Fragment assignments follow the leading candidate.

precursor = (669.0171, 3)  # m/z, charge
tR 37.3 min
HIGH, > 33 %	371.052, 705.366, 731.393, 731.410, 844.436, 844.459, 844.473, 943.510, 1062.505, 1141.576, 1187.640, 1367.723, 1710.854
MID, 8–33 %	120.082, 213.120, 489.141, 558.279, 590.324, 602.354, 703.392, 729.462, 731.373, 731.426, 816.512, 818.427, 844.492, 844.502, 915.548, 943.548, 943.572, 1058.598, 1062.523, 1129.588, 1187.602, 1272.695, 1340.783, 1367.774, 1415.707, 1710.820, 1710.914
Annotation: 590.324 y5, 705.366 y6 +D, 818.427 y7 +L, 1062.505 y9 +DE, 602.354 b5, 731.393 b6 +E, 844.473 b7 +L, 943.548 b8 +V, 1058.598 b9 +D, 1187.602 b10 +E, 1415.707 b12 +LD, 703.392 a6, 915.548 a8, 120.082 imm(F)
Top candidate: NIRFAELVDELDLTDKN
Confidence: very high, 99%
PTMs: none | Elemental formula: C87H141N23O31 | Theoretical neutral mass: 2004.0164 Da | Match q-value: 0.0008 | Source protein: Disheveled-associated activator of morphogenesis 2 (DAAM2, Q86T65) | Residues: 49-65 | Protein's organism: Homo sapiens | Neutral mass: 2004.029 Da

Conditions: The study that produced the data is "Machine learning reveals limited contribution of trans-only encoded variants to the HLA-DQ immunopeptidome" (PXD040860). Source organism: Homo sapiens. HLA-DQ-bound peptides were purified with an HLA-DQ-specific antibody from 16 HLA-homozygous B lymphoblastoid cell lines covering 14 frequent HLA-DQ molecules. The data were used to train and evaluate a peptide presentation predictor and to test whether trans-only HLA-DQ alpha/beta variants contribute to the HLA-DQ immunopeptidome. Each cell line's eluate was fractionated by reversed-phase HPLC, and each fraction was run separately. Recorded for this sample: run type: fraction series; strain: IHW09063; material: HLA-homozygous B lymphoblastoid cells; medium: RPMI with 15% fetal bovine serum and sodium pyruvate; extract: HLA-DQ-bound peptides (SPVL3 antibody affinity eluate); fraction: RP-HPLC fraction 25. The analysis was done without digesting the sample with a protease. MS instrument: TripleTOF 5600.